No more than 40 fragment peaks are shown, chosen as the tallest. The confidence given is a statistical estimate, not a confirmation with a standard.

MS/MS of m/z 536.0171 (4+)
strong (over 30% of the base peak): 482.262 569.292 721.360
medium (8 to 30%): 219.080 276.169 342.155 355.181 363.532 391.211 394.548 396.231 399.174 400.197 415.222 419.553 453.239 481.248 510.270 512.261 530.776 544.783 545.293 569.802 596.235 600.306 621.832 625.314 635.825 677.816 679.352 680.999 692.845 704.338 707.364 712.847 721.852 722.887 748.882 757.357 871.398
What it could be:
1) GHFGLKMRGSQAGGGMSSFKT (90%)
PTMs: none | Theoretical neutral mass: 2140.0306 Da | Precursor mass error: +4.0 ppm | Explained intensity: 57% | From protein: Seminal vesicle secretory protein 5 (Svs5, P30933) | Protein's organism: Mus musculus | Residues whose order the peaks leave open: G1-F3, K6-Q11, S18-T21
Annotation: internal MS (219.080); internal FK (276.169); b3 (342.155); b4 (399.174); b15(3+) (481.248); y4 (482.262); b5 (512.261); y5 (569.292); b11(2+) (600.306); b12(2+) (635.825); b14(2+) (692.845); b15-NH3(2+) (712.847); b15(2+) (721.360); y7 (757.357); y9 (871.398)

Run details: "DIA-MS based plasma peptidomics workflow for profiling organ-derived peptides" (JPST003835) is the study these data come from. The specimen is from Mus musculus. Experimental condition: material: muscle; extract: endogenous peptide extract. Keep in mind that nobody digested this sample with a protease before measuring it. Tandem mass spectra were obtained on timsTOF HT.